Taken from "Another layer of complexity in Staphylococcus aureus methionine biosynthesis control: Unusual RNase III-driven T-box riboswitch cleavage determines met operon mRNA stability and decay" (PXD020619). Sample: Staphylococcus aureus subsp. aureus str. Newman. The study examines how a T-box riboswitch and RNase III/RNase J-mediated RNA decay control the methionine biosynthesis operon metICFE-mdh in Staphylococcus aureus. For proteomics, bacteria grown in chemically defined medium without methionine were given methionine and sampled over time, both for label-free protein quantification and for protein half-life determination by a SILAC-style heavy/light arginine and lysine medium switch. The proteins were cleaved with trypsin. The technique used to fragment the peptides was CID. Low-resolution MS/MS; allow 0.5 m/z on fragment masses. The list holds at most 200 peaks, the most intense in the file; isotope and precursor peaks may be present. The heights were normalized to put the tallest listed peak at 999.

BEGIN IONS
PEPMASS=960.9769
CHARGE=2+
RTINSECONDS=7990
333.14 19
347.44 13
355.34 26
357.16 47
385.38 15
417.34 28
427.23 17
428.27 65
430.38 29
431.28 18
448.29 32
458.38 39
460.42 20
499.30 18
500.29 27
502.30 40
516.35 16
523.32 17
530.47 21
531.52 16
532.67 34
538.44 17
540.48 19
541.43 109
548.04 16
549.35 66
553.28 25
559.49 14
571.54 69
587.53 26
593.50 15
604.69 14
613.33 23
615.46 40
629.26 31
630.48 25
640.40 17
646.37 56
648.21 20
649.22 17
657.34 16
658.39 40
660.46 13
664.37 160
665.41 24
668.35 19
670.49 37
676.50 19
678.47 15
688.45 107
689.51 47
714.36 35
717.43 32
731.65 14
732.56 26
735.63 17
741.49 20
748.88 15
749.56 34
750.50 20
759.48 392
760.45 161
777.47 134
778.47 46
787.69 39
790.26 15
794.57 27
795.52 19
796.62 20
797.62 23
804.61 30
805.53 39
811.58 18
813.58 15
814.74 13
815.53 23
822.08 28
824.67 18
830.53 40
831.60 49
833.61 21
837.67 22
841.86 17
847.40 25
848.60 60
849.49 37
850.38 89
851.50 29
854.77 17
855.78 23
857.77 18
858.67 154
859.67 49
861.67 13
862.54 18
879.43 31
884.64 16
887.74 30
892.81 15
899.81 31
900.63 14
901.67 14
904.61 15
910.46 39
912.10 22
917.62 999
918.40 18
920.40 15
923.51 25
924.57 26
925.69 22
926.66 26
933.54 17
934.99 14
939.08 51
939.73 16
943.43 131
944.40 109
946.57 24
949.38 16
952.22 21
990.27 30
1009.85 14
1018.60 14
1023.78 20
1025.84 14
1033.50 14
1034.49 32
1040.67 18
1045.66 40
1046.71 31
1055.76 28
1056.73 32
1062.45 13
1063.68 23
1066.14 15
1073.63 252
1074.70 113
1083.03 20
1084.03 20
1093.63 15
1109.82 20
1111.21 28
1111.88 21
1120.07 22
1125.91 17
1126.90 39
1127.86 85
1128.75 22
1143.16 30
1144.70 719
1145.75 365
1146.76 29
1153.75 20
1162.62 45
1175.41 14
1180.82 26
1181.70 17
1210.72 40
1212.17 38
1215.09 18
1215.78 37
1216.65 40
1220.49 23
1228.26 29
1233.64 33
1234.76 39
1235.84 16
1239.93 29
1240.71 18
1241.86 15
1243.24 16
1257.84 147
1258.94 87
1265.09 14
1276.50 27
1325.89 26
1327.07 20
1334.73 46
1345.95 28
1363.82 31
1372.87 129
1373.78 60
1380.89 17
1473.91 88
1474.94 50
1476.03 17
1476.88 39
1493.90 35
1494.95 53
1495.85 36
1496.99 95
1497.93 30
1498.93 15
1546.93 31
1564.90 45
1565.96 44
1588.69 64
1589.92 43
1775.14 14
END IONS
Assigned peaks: 1144.70 (y11), 759.48 (y7), 1145.75 (y11 isotope), 1073.63 (y10), 664.37 (b6), 858.67 (y8), 1257.84 (y12), 777.47 (b7), 1372.87 (y13), 1074.70 (y10 isotope), 541.43 (y5), 688.45 (y6), 1473.91 (y14), 1258.94 (y12 isotope), 549.35 (b5), 428.27 (y4), 1373.78 (y13 isotope), 848.60 (b8), 646.37 (b6-H2O), 1474.94 (y14 isotope), 859.67 (y8 isotope), 689.51 (y6 isotope), 778.47 (b7 isotope), 1564.90 (b15), 1162.62 (b11), 1565.96 (b15 isotope), 1216.65 (b12-NH3), 830.53 (b8-H2O), 1045.66 (b10-H2O), 1476.88 (b14-NH3), 670.49 (y6-H2O), 849.49 (b8 isotope), 1493.90 (b14), 749.56 (a7), 1233.64 (b12), 448.29 (b4), 1046.71 (b10-H2O isotope), 1363.82 (b13-NH3), 1546.93 (b15-H2O), 430.38 (b4-H2O), 1055.76 (y10-H2O), 665.41 (b6 isotope), 1063.68 (b10), 741.49 (y7-H2O)
Proposed sequence: FGQDTDIANTVAFLASDK[Label:13C(6)15N(2)], near certain
PTMs: a heavy SILAC label on K18 | Formula: C78[13C]6H129N19[15N]2O30 | Precursor error: +1.9 ppm | Intensity explained: 44% | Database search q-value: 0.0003 | Protein: 3-oxoacyl-[acyl-carrier-protein] reductase FabG (fabG, P0A0H9) | Residues: 212-229 | Organism: Staphylococcus aureus | Residues whose order the peaks leave open: F1-D4, N9-T10, S16-K18